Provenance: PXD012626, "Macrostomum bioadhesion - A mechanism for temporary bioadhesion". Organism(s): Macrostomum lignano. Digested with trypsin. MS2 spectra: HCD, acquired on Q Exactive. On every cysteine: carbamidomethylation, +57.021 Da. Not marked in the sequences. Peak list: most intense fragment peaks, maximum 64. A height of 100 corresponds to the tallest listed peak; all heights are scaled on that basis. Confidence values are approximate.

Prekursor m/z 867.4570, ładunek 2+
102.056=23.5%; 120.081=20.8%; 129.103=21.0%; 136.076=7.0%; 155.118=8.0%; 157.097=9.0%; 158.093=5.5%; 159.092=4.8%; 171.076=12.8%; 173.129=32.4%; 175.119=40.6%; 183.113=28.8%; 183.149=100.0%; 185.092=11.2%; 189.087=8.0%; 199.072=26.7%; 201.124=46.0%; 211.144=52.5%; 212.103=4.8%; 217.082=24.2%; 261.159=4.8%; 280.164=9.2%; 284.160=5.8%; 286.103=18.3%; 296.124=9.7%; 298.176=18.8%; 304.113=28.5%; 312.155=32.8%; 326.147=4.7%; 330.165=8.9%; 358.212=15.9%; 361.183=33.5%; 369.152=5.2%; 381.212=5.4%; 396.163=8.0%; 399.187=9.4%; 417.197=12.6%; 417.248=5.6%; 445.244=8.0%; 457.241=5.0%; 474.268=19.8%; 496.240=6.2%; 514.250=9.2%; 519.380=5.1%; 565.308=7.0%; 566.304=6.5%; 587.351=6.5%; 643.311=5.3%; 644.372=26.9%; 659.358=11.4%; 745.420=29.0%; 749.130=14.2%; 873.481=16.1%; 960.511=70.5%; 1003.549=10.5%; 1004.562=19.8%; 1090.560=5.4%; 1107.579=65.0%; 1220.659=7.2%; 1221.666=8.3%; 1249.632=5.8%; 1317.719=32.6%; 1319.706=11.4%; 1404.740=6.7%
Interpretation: LSESPIFSQTGLLGER
How sure: confident, 99%
Error: -0.1 ppm; Bond coverage: 13 of 15; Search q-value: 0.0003; Measured neutral mass: 1732.899 Da; Stretches of unproven order: L1-S2, G14-E15
Peaks accounted for: 102.056 immonium E; 120.081 immonium F; 157.097 internal SP-CO; 158.093 y1-NH3; 173.129 a2; 175.119 y1; 183.113 b2-H2O; 183.149 internal PI-CO; 185.092 internal SP; 189.087 internal SE-CO; 199.072 internal SE-H2O; 201.124 b2; 211.144 internal PI; 217.082 internal SE; 261.159 internal IF; 280.164 internal SPI-H2O; 286.103 internal SES-H2O; 298.176 internal SPI; 304.113 internal SES; 312.155 b3-H2O; 330.165 b3; 358.212 internal PIF; 361.183 y3; 399.187 b4-H2O; 417.197 b4; 445.244 internal SPIF; 457.241 y4-NH3; 474.268 y4; 496.240 b5-H2O; 514.250 b5; 587.351 y5; 644.372 y6; 659.358 y12^2; 745.420 y7; 873.481 y8; 960.511 y9; 1107.579 y10; 1220.659 y11; 1221.666 y11 isotope; 1317.719 y12; 1404.740 y13